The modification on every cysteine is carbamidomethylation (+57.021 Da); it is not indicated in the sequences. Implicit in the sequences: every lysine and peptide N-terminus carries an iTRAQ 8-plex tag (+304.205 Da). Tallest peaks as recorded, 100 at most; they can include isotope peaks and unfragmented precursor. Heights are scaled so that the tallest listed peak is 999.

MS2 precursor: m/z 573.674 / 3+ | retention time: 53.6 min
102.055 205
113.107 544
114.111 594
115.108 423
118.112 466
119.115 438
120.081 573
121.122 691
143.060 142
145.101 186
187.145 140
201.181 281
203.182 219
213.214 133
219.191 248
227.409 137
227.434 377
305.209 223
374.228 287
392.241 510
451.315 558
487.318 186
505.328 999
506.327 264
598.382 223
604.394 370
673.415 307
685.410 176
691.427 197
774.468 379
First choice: SIVSTLESFK
Probability correct: 0.99
Modifications: only the fixed ones | Monoisotopic mass: 1718.0076 Da | Share of listed intensity explained: 74% | Bonds covered: 7 of 9 | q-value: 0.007 | Precursor neutral mass: 1718.000 Da | Residues the ladder does not order: T5-E7
Peak labels: imm(E) = 102.06; tag reporter = 113.11; tag reporter = 114.11; tag reporter = 115.11; tag reporter = 118.11; tag reporter = 119.12; tag reporter = 121.12; intact tag = 305.21; b1 = 392.24; y1 = 451.32; b2-18 = 487.32; b2 = 505.33; b2+i = 506.33; y2 = 598.38; b3 = 604.39; b4-18 = 673.42; y3 = 685.41; b4 = 691.43; b5-18 = 774.47

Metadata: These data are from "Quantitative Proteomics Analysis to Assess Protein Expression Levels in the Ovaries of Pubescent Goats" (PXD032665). Origin (species): Capra hircus. Sample details: strain: Anhui white goat; material: ovary; itraq mix: prepubertal and pubertal ovaries. Peptides were generated by digestion with trypsin. Acquisition instrument: Q Exactive HF.